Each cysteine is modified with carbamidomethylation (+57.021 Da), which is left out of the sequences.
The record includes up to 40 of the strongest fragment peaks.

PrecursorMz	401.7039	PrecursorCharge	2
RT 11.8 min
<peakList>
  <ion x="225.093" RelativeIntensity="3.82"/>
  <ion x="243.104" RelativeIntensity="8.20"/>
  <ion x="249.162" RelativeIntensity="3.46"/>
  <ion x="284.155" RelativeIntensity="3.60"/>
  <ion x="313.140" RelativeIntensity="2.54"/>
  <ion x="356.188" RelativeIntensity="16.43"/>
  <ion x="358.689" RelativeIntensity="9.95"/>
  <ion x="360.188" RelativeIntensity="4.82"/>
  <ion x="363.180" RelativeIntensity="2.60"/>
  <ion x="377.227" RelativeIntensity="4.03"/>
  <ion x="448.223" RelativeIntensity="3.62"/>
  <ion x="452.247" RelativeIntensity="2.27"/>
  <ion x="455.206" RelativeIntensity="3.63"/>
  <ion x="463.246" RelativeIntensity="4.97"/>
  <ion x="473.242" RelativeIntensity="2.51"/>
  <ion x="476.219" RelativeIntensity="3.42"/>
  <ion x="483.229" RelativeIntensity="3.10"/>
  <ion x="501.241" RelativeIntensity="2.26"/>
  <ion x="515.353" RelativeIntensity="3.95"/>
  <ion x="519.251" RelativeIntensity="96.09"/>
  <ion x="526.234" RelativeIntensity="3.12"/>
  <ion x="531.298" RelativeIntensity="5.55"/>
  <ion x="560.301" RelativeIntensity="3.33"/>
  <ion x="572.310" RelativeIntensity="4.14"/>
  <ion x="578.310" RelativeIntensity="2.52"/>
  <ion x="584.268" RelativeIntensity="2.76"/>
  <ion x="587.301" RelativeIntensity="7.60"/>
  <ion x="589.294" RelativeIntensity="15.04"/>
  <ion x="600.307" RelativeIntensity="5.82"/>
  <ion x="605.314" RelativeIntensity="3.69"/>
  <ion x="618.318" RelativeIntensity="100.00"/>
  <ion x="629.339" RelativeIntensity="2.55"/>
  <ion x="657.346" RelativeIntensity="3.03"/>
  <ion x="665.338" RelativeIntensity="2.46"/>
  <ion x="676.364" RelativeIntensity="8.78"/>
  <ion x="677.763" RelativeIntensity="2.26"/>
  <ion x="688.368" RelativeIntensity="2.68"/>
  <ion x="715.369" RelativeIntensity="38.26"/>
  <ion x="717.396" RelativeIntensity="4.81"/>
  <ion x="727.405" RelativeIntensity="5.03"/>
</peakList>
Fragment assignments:
* 243.104 = y2+
* 356.188 = y3+
* 519.251 = y4+
* 618.318 = y5+
* 715.369 = y6+
* 284.155 = b3+
* 560.301 = b5+
* 225.093 = y2-H2O+
* 501.241 = y4-H2O+
* 600.307 = y5-H2O+
* 360.188 = internal-PVY
* 463.246 = internal-VYIS
Assignment: SPVYISH
Reliability: 99%
Modifications: none
Elemental formula: C37H55N9O11
Precursor error: -11.0 ppm
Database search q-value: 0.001
Observed mass: 801.393 Da
Order not shown by the fragments: S6-H7

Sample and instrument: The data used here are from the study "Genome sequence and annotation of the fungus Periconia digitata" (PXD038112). In terms of species, the sample is from Periconia digitata. Mycelium ground in liquid nitrogen, sequential Tris/NaCl/urea/guanidine extraction, reduction, alkylation, trypsin digestion, C18 cleanup; nanoUHPLC timsTOF Pro PASEF DDA, Aurora C18 column, 57 min gradient. Enzyme: trypsin. Instrument used: timsTOF Pro.